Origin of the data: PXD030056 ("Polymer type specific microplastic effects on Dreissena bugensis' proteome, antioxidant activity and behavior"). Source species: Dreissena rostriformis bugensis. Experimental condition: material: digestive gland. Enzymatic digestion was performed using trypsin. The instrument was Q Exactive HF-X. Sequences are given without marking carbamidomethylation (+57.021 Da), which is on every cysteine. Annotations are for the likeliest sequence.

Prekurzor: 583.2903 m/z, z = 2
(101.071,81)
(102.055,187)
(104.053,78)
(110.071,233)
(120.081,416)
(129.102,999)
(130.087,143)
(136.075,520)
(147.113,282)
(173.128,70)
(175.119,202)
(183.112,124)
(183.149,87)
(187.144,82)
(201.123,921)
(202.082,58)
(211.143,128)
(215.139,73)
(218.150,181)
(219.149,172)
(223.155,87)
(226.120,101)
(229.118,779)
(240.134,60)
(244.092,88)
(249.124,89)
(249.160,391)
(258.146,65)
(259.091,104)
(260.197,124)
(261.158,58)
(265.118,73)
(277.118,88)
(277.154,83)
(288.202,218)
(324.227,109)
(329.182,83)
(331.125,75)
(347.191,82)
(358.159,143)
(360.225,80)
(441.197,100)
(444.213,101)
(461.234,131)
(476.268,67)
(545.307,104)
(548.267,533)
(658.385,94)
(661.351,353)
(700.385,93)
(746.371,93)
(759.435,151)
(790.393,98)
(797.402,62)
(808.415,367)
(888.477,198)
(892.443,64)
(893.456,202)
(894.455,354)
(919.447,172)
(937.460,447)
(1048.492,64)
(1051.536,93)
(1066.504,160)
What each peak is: 147.11: y_1; 218.15: y_2; 347.19: y_3; 461.23: y_4; 548.27: y_5; 661.35: y_6; 808.42: y_7; 937.46: y_8; 1066.50: y_9; 229.12: b_2; 358.16: b_3; 129.10: y_1-H2O; 130.09: y_1-NH3; 329.18: y_3-H2O; 444.21: y_4-NH3; 919.45: y_8-H2O; 1048.49: y_9-H2O; 201.12: a_2; 202.08: SN internal; 244.09: NE internal; 249.12: EF-CO internal; 259.09: EE internal; 261.16: FL internal; 277.12: EF internal; 331.13: SNE internal; 102.06: immonium E; 120.08: immonium F
Candidate: VEEFLSNEAK, almost certain
Modifications: none
Error: -0.2 ppm
Intensity explained: 59%
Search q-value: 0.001
Observed mass: 1164.566 Da
Residues the ladder does not order: none